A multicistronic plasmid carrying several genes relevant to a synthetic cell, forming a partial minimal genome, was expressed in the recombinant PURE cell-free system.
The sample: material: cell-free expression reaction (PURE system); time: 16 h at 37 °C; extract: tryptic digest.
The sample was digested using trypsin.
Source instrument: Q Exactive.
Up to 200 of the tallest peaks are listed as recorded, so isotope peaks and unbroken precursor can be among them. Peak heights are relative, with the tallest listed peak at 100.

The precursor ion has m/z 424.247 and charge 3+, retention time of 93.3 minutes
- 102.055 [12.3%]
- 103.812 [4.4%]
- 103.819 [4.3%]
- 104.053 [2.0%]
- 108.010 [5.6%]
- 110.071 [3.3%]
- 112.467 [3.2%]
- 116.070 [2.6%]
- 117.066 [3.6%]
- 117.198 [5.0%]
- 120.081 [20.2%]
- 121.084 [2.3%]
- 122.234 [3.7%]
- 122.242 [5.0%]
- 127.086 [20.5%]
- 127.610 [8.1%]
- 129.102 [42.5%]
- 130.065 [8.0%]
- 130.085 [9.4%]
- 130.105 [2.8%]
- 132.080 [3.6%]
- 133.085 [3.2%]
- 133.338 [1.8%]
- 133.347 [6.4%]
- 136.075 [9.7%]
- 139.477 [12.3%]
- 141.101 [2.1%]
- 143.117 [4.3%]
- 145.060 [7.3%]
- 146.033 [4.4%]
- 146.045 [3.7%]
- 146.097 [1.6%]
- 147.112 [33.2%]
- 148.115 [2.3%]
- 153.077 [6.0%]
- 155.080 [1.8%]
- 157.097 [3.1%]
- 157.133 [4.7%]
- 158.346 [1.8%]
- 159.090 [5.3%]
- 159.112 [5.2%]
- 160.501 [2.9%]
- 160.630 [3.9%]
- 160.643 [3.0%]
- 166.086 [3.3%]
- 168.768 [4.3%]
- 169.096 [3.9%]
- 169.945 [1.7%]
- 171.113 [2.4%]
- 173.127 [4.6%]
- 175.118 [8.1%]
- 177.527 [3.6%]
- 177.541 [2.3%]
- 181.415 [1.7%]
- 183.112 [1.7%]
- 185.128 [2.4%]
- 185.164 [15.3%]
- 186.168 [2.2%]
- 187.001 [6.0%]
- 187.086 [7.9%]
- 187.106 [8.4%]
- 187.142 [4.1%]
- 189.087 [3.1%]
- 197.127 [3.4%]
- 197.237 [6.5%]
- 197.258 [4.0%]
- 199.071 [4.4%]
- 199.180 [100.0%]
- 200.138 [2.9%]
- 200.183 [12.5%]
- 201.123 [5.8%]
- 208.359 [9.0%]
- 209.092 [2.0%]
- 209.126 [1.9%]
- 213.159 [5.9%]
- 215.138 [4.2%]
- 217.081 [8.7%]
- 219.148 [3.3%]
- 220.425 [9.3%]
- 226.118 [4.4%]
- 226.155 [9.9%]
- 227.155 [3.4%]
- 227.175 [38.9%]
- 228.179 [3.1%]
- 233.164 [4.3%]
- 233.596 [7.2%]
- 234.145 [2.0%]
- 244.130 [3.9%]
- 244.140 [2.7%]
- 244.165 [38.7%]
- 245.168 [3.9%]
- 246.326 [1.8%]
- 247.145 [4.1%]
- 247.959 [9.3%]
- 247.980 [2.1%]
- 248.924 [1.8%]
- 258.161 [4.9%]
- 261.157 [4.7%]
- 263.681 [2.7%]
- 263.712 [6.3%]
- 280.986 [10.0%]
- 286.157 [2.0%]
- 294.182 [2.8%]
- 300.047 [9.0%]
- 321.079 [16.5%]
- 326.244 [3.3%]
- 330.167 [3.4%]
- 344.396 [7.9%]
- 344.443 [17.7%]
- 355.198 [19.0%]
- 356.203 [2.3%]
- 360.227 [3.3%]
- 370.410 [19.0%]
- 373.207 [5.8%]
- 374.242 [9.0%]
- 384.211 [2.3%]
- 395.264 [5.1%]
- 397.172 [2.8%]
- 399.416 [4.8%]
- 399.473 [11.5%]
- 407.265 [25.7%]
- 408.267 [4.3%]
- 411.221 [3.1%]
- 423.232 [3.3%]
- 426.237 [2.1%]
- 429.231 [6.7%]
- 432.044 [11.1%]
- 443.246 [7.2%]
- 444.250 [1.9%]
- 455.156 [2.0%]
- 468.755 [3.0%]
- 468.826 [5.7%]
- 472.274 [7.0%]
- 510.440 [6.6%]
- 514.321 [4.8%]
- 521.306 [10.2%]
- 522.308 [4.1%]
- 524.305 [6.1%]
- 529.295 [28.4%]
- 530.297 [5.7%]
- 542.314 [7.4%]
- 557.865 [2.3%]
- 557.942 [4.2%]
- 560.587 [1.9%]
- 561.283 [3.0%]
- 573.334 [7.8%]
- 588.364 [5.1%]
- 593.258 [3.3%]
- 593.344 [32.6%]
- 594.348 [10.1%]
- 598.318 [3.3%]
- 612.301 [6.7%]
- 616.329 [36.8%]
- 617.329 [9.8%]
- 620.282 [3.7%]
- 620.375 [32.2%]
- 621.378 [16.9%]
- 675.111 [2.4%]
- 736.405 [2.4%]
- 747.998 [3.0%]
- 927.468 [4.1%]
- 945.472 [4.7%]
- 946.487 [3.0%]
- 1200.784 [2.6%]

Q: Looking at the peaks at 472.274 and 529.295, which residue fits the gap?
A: Between the peaks lies a gap of 57.021, matching glycine (G), for which the residue mass is 57.021.

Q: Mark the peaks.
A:
147.112 → y1
244.165 → y2
373.207 → y3
187.106 → y3²⁺
472.274 → y4
529.295 → y5
616.329 → y6
945.472 → y9
227.175 → b2
326.244 → b3
542.314 → b5
129.102 → y1-H2O
130.085 → y1-NH3
226.155 → y2-H2O
355.198 → y3-H2O
598.318 → y6-H2O
927.468 → y9-H2O
395.264 → b4-H2O
524.305 → b5-H2O
199.180 → a2
514.321 → a5
226.118 → internal SGV-H2O
244.130 → internal SGV
330.167 → internal SEL
429.231 → internal LVSE
102.055 → imm(E)
130.105 → y1-H2O+i
148.115 → y1+i
200.183 → a2+i
228.179 → b2+i
245.168 → y2+i
356.203 → y3-H2O+i
530.297 → y5+i
617.329 → y6+i

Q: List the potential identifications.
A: LLVSELSGVEPK, probability 99%

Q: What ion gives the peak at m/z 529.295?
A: The ion y5 accounts for m/z 529.295: the last 5 residues (GVEPK), charge 1+.

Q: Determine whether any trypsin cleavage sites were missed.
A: None.

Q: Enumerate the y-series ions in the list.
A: y1, y2, y3, y4, y5, y6 and y9.

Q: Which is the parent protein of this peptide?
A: Alanine--tRNA ligase (alaS, Q8X3W8, Escherichia coli), residues 773 to 784.